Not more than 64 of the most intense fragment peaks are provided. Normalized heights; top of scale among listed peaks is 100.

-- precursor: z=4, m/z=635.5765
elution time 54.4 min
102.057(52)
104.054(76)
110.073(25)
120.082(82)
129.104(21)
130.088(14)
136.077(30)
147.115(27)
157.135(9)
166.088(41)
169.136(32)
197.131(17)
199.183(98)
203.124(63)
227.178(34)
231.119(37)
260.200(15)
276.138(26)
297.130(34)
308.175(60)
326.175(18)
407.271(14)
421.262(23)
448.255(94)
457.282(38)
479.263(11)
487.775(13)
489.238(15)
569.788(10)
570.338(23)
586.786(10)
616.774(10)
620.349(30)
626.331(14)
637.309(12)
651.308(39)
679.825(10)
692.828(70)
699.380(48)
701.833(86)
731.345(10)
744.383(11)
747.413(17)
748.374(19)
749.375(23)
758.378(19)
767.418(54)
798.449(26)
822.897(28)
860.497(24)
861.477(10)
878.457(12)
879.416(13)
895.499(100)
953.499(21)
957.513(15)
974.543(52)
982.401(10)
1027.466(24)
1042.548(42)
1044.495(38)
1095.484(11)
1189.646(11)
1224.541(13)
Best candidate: IGHIGMYRDEETLEPVEYFIK (high)
Calculated mass: 2538.2465 Da; Intensity explained: 55%; Backbone bonds with an ion: 13 of 20; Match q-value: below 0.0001
Peak assignments:
102.057(52) (immonium E)
104.054(76) (immonium M)
110.073(25) (immonium H)
120.082(82) (immonium F)
129.104(21) (y1-H2O)
130.088(14) (y1-NH3)
136.077(30) (immonium Y)
147.115(27) (y1)
157.135(9) (?)
166.088(41) (?)
169.136(32) (internal PV-CO)
197.131(17) (internal PV)
199.183(98) (?)
203.124(63) (?)
227.178(34) (?)
231.119(37) (?)
260.200(15) (y2)
276.138(26) (?)
297.130(34) (?)
308.175(60) (b3)
326.175(18) (internal EPV)
407.271(14) (y3)
421.262(23) (b4)
448.255(94) (y7 2+)
457.282(38) (?)
479.263(11) (?)
487.775(13) (?)
489.238(15) (internal PVEY)
569.788(10) (?)
570.338(23) (y4)
586.786(10) (b10 2+)
616.774(10) (?)
620.349(30) (?)
626.331(14) (?)
637.309(12) (?)
651.308(39) (b11 2+)
679.825(10) (?)
692.828(70) (b12-H2O 2+)
699.380(48) (y5)
701.833(86) (b12 2+)
731.345(10) (?)
744.383(11) (?)
747.413(17) (?)
748.374(19) (?)
749.375(23) (b13-H2O 2+)
758.378(19) (b13 2+)
767.418(54) (?)
798.449(26) (y6)
822.897(28) (b14 2+)
860.497(24) (?)
861.477(10) (?)
878.457(12) (?)
879.416(13) (?)
895.499(100) (y7)
953.499(21) (?)
957.513(15) (?)
974.543(52) (?)
982.401(10) (?)
1027.466(24) (?)
1042.548(42) (?)
1044.495(38) (?)
1095.484(11) (?)
1189.646(11) (?)
1224.541(13) (?)

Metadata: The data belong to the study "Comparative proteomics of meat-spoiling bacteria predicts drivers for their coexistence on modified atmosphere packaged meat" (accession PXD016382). Proteolytic enzyme: trypsin. These are HCD spectra acquired on Q Exactive HF-X.